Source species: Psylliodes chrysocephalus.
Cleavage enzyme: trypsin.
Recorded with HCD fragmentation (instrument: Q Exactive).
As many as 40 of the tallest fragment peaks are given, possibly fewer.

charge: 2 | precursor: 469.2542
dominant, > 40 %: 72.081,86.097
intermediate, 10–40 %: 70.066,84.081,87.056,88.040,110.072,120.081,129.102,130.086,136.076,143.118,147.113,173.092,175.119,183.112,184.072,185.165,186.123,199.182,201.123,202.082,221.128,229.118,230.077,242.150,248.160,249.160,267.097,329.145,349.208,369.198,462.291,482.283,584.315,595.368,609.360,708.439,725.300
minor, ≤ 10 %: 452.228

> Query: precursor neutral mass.
Neutral mass = 2 × (m/z − 1.00728) = 936.494 Da.

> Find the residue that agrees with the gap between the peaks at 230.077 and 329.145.
The gap is 99.068, which matches valine (V), residue mass 99.068.

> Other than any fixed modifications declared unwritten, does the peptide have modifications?
None.

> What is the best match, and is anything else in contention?
NDVFITTK
Probability correct: 99%

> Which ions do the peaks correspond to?
V immonium (72.081), K-NH3 immonium (84.081), L/I immonium (86.097), a1 (87.056), D immonium (88.040), F immonium (120.081), y1-H2O (129.102), y1-NH3 (130.086), y1 (147.113), a2 (202.082), b2 (230.077), y2 (248.160), b3 (329.145), y3 (349.208), y4 (462.291), y5 (609.360)